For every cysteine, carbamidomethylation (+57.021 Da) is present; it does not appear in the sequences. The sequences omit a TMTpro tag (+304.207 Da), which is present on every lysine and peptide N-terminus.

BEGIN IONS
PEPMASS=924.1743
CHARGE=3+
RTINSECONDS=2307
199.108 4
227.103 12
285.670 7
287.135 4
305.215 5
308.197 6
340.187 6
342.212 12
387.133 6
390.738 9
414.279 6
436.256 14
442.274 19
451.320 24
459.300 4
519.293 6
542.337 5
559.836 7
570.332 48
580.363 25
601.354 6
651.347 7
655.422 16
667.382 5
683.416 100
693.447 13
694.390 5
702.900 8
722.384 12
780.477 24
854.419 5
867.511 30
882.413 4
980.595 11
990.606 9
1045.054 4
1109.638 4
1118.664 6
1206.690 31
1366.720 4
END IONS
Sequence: HQLPPLQTNACPELSSLEK (0.99)
Molecular formula: C109[13C]14H202N28[15N]4O37S; Error: +1.1 ppm; Explained intensity: 93%; Backbone bonds with an ion: 15 of 18; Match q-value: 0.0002; Source protein: Protein HEXIM1 (Hexim1, Q8R409); Position in protein: 69-87; Neutral mass: 2769.501 Da
Interpreted peaks: 451.32 y1; 580.36 y2; 693.45 y3; 867.51 y5; 980.60 y6; 1109.64 y7; 1206.69 y8; 1366.72 y9; 442.27 b1; 570.33 b2; 285.67 b2 2+; 683.42 b3; 342.21 b3 2+; 780.48 b4; 390.74 b4 2+; 990.61 b6; 1118.66 b7; 559.84 b7 2+; 667.38 b9 2+; 702.90 b10 2+; 601.35 b8-H2O 2+; 694.39 b10-NH3 2+; 414.28 a1; 542.34 a2; 655.42 a3; 199.11 PE-CO internal; 227.10 PE internal; 287.14 TNA internal; 308.20 LPP internal; 340.19 PEL internal; 387.13 CPE internal; 436.26 QLPP internal; 651.35 PPLQTN internal; 305.22 tag ion

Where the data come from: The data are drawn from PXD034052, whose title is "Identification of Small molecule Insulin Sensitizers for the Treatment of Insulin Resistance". The sample was obtained from Mus musculus. The study develops a luminescence-based high-throughput assay for GLUT4 translocation and identifies a small-molecule insulin sensitizer that acts through Unc119 proteins, independently of PPAR. Proteomics samples were TMTpro 16-plex labelled, pooled and fractionated, so each run holds a mix of conditions. The peptides come from proteins digested with trypsin. Mass spectrometer Orbitrap Eclipse, fragmentation HCD.